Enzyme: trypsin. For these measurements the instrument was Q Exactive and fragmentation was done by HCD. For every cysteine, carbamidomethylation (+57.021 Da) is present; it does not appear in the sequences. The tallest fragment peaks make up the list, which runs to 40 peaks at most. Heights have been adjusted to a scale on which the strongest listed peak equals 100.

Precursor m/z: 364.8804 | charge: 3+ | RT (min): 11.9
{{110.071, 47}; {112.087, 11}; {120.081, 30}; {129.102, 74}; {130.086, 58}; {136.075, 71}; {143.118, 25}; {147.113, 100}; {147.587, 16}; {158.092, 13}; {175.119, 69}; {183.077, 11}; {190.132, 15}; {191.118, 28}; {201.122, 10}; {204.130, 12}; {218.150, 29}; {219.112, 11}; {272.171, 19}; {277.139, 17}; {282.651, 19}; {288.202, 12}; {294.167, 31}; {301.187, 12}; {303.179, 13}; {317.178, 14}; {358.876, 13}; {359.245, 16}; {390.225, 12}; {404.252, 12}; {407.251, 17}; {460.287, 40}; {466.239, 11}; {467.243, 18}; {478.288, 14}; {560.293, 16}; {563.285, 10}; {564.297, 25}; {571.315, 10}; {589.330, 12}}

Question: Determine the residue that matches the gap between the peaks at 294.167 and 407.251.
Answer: Delta = 113.084; match: leucine or isoleucine (L/I) (residue mass 113.084).

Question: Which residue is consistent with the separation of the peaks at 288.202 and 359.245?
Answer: Observed difference: 71.043. Matching residue: alanine (A). Residue mass: 71.037.

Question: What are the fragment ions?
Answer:
175.119,y1
288.202,y2
359.245,y3
460.287,y4
589.330,y5
478.288,y8++
294.167,b2
147.587,b2++
407.251,b3
204.130,b3++
317.178,b5++
158.092,y1-NH3
571.315,y5-H2O
277.139,b2-NH3
390.225,b3-NH3
358.876,precursor-H2O+++
110.071,H immonium
112.087,R-NH3 immonium

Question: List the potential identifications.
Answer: HRIPETALR
How sure: secure, 99%
Alternative assignments: none

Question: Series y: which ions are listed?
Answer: y1, y2, y3, y4, y5 and y8.

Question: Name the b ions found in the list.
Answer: b2, b3 and b5.